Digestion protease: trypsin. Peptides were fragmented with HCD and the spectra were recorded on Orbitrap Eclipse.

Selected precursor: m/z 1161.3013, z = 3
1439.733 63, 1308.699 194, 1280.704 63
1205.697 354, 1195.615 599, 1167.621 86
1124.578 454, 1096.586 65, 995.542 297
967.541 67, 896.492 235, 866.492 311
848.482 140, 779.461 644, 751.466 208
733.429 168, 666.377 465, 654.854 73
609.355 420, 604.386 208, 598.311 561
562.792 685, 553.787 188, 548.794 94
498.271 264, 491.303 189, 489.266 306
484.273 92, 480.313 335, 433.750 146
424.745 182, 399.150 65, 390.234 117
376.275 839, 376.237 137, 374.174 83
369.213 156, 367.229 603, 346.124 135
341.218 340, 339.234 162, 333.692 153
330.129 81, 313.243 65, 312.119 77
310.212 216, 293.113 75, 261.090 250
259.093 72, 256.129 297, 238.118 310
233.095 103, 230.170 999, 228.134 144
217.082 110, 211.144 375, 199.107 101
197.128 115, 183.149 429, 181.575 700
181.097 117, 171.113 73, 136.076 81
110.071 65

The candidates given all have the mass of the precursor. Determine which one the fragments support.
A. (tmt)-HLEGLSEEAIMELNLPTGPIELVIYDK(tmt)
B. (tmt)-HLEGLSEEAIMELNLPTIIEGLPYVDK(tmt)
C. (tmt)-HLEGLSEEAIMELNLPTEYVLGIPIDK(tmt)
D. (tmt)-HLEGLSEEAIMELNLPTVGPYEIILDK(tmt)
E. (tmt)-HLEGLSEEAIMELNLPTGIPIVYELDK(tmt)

Candidate E. In terms of matched b and y ions, the counts are 20 for A, 20 for B, 21 for C, 21 for D and 24 for E.

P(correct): 0.99
Fragment matches:
- 110.07: immonium H
- 136.08: immonium Y
- 171.11: int GL
- 181.10: int PT-18
- 183.15: int LP-28
- 199.11: int PT
- 211.14: int LP
- 217.08: int SE
- 228.13: int LN
- 230.17: whole tag
- 233.10: int ME-28
- 238.12: int PTG-18
- 256.13: int PTG
- 259.09: int EE
- 261.09: int ME
- 293.11: int YE
- 310.21: int PIV
- 312.12: int EEA-18
- 330.13: int EEA
- 333.69: b4^2
- 339.23: a1
- 341.22: int LNL
- 346.12: int SEE
- 367.23: b1
- 369.21: int LPTG
- 374.17: int IME
- 376.28: y1
- 390.23: b5^2
- 424.75: b6-18^2
- 433.75: b6^2
- 480.31: b2
- 489.27: b7-18^2
- 491.30: y2
- 498.27: b7^2
- 553.79: b8-18^2
- 562.79: b8^2
- 598.31: b9^2
- 604.39: y3
- 609.36: b3
- 654.85: b10^2
- 666.38: b4
- 733.43: y4
- 751.47: a5
- 779.46: b5
- 848.48: b6-18
- 866.49: b6
- 896.49: y5
- 967.54: a7
- 995.54: b7
- 1096.59: a8
- 1124.58: b8
- 1167.62: a9
- 1195.62: b9
- 1205.70: y8
- 1280.70: a10
- 1308.70: b10
- 1439.73: b11